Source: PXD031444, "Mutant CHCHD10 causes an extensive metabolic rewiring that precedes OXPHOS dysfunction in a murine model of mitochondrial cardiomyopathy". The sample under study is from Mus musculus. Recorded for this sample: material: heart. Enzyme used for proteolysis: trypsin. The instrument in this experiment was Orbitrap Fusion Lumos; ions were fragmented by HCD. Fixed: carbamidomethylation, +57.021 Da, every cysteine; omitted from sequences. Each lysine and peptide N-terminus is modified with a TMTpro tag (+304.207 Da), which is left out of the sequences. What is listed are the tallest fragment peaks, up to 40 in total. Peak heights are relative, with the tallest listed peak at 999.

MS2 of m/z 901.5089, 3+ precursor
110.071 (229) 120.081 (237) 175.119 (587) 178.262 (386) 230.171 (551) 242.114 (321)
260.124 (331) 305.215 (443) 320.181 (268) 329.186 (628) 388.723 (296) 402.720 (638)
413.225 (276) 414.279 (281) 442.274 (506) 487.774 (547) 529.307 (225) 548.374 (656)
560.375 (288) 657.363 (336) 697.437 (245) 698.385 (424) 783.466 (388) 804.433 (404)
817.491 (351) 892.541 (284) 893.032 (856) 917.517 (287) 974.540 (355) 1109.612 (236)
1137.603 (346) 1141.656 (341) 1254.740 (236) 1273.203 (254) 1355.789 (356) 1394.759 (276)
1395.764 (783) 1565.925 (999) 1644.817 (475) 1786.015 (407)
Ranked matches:
- HSQFIGYPITLYLEKER (prob. 99%)
Molecular formula: C114[13C]14H198N26[15N]4O33
Calculated mass: 2701.5089 Da
Intensity explained: 57%
Backbone bonds with an ion: 11 of 16
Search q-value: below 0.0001
Organism: Mus musculus
Order not shown by the fragments: P8-I9, Y12-E16
Identified fragments:
  110.071 imm H
  120.081 imm F
  175.119 y1
  305.215 cleaved tag
  320.181 b3-H2O(2+)
  329.186 b3(2+)
  402.720 b4(2+)
  414.279 a1
  442.274 b1
  487.774 b6(2+)
  529.307 b2
  657.363 b3
  783.466 y10(2+)
  804.433 b4
  917.517 b5
  974.540 b6
  1109.612 a7
  1137.603 b7
  1141.656 y6
  1254.740 y7
  1355.789 y8
  1565.925 y10
  1786.015 y12